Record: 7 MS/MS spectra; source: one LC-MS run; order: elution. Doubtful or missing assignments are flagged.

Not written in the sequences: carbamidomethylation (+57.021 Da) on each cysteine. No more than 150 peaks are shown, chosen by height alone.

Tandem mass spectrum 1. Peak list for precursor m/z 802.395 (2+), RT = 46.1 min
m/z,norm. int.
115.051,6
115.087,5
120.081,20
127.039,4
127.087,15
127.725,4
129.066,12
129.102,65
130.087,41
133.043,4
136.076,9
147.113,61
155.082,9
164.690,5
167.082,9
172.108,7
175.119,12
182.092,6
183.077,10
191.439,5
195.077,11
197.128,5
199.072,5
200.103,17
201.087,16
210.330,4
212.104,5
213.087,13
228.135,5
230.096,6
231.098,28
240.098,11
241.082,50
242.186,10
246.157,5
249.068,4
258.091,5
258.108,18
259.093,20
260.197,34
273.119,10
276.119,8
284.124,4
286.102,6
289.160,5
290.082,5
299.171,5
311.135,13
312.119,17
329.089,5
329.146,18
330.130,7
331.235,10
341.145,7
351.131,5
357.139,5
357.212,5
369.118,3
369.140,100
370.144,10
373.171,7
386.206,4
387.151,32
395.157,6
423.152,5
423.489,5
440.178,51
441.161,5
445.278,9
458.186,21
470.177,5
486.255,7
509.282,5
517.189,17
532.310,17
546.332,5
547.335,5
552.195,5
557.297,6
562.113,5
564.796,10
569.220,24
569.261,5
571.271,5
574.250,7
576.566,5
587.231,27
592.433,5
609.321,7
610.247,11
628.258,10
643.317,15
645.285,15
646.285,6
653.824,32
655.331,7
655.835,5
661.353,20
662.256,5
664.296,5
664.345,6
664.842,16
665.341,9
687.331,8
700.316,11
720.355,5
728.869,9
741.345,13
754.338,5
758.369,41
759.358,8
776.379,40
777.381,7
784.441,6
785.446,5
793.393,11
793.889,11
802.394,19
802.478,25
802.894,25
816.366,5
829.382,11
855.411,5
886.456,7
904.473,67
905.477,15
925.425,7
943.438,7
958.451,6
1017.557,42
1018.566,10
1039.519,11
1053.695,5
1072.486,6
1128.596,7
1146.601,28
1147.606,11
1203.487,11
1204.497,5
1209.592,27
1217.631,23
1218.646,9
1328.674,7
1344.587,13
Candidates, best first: no peptide assigned

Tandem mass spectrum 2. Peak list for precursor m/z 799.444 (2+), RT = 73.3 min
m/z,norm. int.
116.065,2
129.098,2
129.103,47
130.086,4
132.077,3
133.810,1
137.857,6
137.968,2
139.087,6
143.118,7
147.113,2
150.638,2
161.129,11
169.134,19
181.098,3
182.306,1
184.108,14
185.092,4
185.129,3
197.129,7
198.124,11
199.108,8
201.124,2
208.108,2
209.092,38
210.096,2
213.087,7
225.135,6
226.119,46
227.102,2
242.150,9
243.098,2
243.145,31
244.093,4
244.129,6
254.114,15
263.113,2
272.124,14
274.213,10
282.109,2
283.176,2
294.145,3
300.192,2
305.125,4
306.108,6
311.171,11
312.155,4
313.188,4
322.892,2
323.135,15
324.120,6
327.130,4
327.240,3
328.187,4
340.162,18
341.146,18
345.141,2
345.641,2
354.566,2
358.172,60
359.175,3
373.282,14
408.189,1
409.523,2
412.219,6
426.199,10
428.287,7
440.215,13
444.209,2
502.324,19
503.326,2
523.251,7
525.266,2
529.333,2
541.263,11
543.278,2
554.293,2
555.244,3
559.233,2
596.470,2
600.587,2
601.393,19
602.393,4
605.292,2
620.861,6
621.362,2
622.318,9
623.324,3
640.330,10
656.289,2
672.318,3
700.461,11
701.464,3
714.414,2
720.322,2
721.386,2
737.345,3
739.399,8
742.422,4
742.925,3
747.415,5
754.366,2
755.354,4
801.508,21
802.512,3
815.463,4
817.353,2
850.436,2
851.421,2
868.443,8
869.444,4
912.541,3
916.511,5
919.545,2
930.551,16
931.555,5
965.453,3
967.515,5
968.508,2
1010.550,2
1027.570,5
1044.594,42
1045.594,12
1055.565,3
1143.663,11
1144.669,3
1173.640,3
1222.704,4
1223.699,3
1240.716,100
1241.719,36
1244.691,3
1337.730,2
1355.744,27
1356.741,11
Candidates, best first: not identified

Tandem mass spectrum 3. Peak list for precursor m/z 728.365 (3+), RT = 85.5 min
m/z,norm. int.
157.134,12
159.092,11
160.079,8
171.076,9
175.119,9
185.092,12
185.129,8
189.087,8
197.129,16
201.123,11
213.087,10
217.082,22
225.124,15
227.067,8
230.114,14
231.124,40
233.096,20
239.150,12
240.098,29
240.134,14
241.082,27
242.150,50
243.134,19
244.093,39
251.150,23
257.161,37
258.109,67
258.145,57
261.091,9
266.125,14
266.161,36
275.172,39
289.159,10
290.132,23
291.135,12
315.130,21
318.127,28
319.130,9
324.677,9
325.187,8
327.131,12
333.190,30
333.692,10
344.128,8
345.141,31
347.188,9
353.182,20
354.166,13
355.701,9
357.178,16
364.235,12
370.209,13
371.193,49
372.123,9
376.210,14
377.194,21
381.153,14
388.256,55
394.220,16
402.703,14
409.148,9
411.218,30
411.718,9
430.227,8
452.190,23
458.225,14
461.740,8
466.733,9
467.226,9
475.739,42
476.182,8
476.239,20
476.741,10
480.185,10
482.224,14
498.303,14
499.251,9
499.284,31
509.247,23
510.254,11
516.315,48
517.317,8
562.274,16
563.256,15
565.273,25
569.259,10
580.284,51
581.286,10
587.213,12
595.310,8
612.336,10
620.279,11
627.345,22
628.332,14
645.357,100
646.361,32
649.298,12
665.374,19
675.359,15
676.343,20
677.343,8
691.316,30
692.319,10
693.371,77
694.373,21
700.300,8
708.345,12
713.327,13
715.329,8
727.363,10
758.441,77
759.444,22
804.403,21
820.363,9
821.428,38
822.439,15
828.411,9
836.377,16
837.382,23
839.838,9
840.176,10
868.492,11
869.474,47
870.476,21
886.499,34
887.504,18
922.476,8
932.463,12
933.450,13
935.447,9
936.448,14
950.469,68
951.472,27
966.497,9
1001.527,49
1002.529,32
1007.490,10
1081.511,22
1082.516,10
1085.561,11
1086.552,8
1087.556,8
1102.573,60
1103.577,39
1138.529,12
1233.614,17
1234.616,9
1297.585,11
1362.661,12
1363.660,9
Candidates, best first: no reliable match

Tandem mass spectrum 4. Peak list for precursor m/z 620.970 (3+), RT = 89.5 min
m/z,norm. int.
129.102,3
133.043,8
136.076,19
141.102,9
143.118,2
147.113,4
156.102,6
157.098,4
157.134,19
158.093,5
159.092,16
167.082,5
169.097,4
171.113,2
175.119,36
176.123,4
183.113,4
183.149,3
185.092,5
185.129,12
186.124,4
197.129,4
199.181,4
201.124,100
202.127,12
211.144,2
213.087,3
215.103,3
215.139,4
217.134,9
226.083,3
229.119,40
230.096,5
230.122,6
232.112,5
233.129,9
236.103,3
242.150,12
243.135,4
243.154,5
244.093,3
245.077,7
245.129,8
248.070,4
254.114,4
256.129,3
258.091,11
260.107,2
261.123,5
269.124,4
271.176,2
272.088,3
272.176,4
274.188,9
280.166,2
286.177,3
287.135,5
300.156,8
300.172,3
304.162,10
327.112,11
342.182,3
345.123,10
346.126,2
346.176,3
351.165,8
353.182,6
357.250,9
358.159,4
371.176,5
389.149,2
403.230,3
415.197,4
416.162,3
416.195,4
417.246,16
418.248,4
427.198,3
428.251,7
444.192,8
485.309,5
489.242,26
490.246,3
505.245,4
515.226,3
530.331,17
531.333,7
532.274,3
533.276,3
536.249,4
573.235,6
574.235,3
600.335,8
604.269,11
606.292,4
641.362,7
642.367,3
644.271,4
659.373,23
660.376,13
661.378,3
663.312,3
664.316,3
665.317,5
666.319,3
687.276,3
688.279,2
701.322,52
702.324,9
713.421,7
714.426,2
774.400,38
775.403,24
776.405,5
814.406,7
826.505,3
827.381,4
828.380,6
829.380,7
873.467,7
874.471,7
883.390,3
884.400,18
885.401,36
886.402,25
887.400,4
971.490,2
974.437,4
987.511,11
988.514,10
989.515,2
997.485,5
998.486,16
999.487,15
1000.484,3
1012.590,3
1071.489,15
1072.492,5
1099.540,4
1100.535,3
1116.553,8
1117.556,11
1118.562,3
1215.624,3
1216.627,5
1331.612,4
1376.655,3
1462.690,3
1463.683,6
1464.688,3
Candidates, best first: {"DIAPSCVENVDELIER at M+2": "very strong"}
Mods: only the fixed ones
Interpreted peaks: 133.043: Imm-C(cam) | 158.093: y1-NH3 | 175.119: y1 | 176.123: y1+i | 201.124: a2 | 202.127: a2+i | 229.119: b2 | 230.122: b2+i | 256.129: APS internal | 287.135: y2-NH3 | 300.156: b3 | 304.162: y2 | 327.112: PSC-H2O internal | 345.123: PSC internal | 346.126: PSC internal+i | 358.159: DEL internal | 389.149: CVE internal | 416.162: APSC internal | 417.246: y3 | 418.248: y3+i | 444.192: PSCV internal | 530.331: y4 | 531.333: y4+i | 573.235: PSCVE internal | 574.235: PSCVE internal+i | 641.362: y5-H2O | 642.367: y5-H2O+i | 644.271: b6 | 659.373: y5 | 660.376: y5+i | 661.378: y5+2i | 687.276: PSCVEN internal | 688.279: PSCVEN internal+i | 774.400: y6 | 775.403: y6+i | 776.405: y6+2i | 873.467: y7 | 874.471: y7+i | 987.511: y8 | 988.514: y8+i | 989.515: y8+2i | 1116.553: y9 | 1117.556: y9+i | 1118.562: y9+2i | 1215.624: y10 | 1216.627: y10+i | 1462.690: y12 | 1463.683: y12+i | 1464.688: y12+2i

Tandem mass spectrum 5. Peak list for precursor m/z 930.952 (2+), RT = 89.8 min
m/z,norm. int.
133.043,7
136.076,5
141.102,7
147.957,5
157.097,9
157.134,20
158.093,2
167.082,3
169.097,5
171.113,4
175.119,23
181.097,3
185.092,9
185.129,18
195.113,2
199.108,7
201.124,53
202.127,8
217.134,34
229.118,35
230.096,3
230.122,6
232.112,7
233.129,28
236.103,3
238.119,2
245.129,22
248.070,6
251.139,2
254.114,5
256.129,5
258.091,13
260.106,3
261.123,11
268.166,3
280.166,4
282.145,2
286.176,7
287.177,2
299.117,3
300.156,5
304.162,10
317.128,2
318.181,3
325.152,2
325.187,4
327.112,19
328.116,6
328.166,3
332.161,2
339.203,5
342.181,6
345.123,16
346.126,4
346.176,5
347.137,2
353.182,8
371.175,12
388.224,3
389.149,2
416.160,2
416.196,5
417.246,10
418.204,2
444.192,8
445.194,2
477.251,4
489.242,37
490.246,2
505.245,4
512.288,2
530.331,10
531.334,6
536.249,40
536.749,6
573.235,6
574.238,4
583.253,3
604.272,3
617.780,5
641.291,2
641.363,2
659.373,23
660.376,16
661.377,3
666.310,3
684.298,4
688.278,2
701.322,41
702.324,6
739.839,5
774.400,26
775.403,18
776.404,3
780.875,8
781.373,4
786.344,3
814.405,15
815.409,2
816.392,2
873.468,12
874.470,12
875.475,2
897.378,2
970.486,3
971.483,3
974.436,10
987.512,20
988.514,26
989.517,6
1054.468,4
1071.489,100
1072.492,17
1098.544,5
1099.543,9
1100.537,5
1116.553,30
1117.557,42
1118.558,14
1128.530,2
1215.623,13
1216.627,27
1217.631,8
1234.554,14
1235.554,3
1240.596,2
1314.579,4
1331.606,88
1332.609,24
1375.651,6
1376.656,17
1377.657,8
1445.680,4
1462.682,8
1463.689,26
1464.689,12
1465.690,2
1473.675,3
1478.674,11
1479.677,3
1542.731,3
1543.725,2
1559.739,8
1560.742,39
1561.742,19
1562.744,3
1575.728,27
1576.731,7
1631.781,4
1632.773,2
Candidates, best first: {"DIAPSCVENVDELIER at M+2": "very strong"}
Mods: only the fixed ones
Interpreted peaks: 133.043: Imm-C(cam) | 158.093: y1-NH3 | 175.119: y1 | 201.124: a2 | 202.127: a2+i | 229.118: b2 | 230.122: b2+i | 238.119: APS-H2O internal | 256.129: APS internal | 282.145: b3-H2O | 300.156: b3 | 304.162: y2 | 327.112: PSC-H2O internal | 328.116: PSC-H2O internal+i | 345.123: PSC internal | 346.126: PSC internal+i | 347.137: SCV internal | 389.149: CVE internal | 416.160: APSC internal | 417.246: y3 | 444.192: PSCV internal | 445.194: PSCV internal+i | 530.331: y4 | 531.334: y4+i | 573.235: PSCVE internal | 574.238: PSCVE internal+i | 641.363: y5-H2O | 659.373: y5 | 660.376: y5+i | 661.377: y5+2i | 774.400: y6 | 775.403: y6+i | 776.404: y6+2i | 873.468: y7 | 874.470: y7+i | 875.475: y7+2i | 970.486: y8-NH3 | 971.483: y8-NH3+i | 987.512: y8 | 988.514: y8+i | 989.517: y8+2i | 1098.544: y9-H2O | 1099.543: y9-H2O+i | 1100.537: y9-H2O+2i | 1116.553: y9 | 1117.557: y9+i | 1118.558: y9+2i | 1215.623: y10 | 1216.627: y10+i | 1217.631: y10+2i | 1375.651: y11 | 1376.656: y11+i | 1377.657: y11+2i | 1462.682: y12 | 1463.689: y12+i | 1464.689: y12+2i | 1465.690: y12+3i | 1559.739: y13 | 1560.742: y13+i | 1561.742: y13+2i | 1562.744: y13+3i

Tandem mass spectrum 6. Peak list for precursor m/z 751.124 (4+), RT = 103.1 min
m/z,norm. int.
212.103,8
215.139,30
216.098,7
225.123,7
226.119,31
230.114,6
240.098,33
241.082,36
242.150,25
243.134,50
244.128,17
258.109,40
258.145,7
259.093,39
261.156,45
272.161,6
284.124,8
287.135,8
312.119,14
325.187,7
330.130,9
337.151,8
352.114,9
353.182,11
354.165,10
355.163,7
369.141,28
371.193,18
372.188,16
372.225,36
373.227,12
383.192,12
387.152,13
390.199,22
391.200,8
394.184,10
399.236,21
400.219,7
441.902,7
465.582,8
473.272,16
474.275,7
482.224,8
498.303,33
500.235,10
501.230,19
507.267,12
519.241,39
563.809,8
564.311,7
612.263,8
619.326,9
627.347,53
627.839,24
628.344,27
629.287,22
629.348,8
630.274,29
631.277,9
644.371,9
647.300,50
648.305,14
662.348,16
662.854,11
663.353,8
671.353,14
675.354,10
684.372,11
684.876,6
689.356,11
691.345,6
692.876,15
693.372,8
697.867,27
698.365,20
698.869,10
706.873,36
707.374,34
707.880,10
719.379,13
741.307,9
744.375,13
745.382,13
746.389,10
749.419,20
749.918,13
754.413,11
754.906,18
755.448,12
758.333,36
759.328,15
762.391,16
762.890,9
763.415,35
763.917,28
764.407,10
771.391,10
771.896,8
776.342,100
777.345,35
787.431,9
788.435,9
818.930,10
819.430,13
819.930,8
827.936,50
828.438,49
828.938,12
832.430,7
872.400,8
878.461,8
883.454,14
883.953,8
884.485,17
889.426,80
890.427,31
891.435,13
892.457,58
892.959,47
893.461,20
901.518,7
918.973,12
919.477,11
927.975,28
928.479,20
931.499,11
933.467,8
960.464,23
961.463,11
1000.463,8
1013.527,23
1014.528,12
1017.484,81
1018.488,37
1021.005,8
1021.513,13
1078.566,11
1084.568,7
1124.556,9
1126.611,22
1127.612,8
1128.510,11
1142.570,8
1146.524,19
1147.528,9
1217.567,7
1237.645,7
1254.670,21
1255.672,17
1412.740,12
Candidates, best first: {"RLEVEKEELQAALEEAEAALEQEENK at M+3": "strong"}
Mods: none
Interpreted peaks: 244.128: y2-NH3 | 261.156: y2 | 312.119: EEA-H2O internal | 330.130: EEA internal | 353.182: ELQ-H2O internal | 369.141: EQE-H2O internal | 371.193: ELQ internal | 372.188: y3-H2O | 387.152: EQE internal | 390.199: y3 | 391.200: y3+i | 399.236: b3 | 498.303: b4 | 500.235: EELQ internal | 501.230: y4-H2O | 507.267: b8^2 | 519.241: y4 | 563.809: b9^2 | 564.311: b9^2+i | 619.326: b10-NH3^2 | 627.347: b5 | 627.839: b10^2 | 628.344: b10^2+i | 629.287: y5-H2O | 630.274: y5-NH3 | 631.277: y5-NH3+i | 647.300: y5 | 648.305: y5+i | 755.448: b6 | 758.333: y6-H2O | 776.342: y6 | 777.345: y6+i | 872.400: y7-NH3 | 884.485: b7 | 889.426: y7 | 890.427: y7+i | 891.435: y7+2i | 960.464: y8 | 961.463: y8+i | 1013.527: b8 | 1014.528: b8+i | 1126.611: b9 | 1127.612: b9+i | 1237.645: b10-NH3 | 1254.670: b10 | 1255.672: b10+i

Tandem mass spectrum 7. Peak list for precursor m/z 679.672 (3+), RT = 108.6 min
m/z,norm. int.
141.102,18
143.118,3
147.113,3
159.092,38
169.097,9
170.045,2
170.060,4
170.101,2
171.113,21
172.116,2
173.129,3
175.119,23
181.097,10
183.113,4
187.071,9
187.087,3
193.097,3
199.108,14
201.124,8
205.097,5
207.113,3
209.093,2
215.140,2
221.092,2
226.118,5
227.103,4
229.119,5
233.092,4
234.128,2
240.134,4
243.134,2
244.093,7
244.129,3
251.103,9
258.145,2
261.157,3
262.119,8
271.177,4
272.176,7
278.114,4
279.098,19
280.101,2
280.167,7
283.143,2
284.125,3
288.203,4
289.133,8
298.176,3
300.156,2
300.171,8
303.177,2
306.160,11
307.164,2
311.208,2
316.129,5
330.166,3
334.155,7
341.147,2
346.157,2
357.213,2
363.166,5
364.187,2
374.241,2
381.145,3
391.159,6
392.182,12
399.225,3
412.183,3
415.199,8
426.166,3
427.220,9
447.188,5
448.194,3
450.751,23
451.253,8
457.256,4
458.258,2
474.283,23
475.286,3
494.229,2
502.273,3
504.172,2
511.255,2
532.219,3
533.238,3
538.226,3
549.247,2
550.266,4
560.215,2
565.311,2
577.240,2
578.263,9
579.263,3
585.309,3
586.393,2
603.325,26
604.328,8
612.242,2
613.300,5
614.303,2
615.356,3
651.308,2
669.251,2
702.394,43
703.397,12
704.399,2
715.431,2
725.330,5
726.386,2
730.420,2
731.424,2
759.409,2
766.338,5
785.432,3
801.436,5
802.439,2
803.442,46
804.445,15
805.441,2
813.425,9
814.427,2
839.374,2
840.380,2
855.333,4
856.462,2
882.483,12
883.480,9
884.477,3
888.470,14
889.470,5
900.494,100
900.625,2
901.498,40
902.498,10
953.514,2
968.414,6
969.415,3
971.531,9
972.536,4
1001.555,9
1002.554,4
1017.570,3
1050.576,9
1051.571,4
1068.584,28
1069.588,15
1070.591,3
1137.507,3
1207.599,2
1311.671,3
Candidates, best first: {"YDLWFGGEPAPTVEWLR at M+1": "very strong"}
Mods: none
Interpreted peaks: 141.102: PA-CO internal | 159.092: Imm-W | 169.097: PA internal | 170.101: PA internal+i | 171.113: PT-CO internal | 172.116: PT-CO internal+i | 173.129: TV-CO internal | 175.119: y1 | 181.097: PT-H2O internal | 183.113: TV-H2O internal | 187.071: GE internal | 199.108: PT internal | 201.124: TV internal | 205.097: FG internal | 209.093: EP-H2O internal | 227.103: EP internal | 229.119: DL internal | 244.093: GGE internal | 251.103: a2 | 262.119: FGG internal | 271.177: y2-NH3 | 272.176: LW-CO internal | 279.098: b2 | 280.101: b2+i | 280.167: PTV-H2O internal | 284.125: GEP internal | 288.203: y2 | 298.176: PTV internal | 300.171: LW internal | 306.160: WF-CO internal | 307.164: WF-CO internal+i | 316.129: EW internal | 330.166: TVE internal | 334.155: WF internal | 341.147: GGEP internal | 364.187: a3 | 391.159: FGGE internal | 392.182: b3 | 415.199: DLW internal | 427.220: PTVE internal | 450.751: y7^2 | 451.253: y7^2+i | 457.256: y3-NH3 | 458.258: y3-NH3+i | 474.283: y3 | 475.286: y3+i | 550.266: a4 | 578.263: b4 | 579.263: b4+i | 585.309: y4-H2O | 603.325: y4 | 604.328: y4+i | 613.300: PTVEW internal | 614.303: PTVEW internal+i | 702.394: y5 | 703.397: y5+i | 704.399: y5+2i | 725.330: b5 | 726.386: PTVEWL internal | 785.432: y6-H2O | 803.442: y6 | 804.445: y6+i | 839.374: b7 | 840.380: b7+i | 882.483: y7-H2O | 883.480: y7-H2O+i | 884.477: y7-H2O+2i | 900.494: y7 | 901.498: y7+i | 902.498: y7+2i | 953.514: y8-H2O | 968.414: b8 | 969.415: b8+i | 971.531: y8 | 972.536: y8+i | 1050.576: y9-H2O | 1051.571: y9-H2O+i | 1068.584: y9 | 1069.588: y9+i | 1070.591: y9+2i | 1311.671: y12

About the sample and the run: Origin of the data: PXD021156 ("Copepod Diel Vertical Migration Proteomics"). The study examines how daily physiological rhythms and diel vertical migration affect the metabolism of the subtropical copepod Pleuromamma xiphias. Individual copepods were collected in plankton tows at different times of day, representing different phases of migration, and were analysed by label-free proteomics with repeat injections. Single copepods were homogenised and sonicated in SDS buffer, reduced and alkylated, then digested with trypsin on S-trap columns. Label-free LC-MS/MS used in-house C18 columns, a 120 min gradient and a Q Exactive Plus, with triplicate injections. Digestion enzyme: trypsin. Dissociation method: HCD.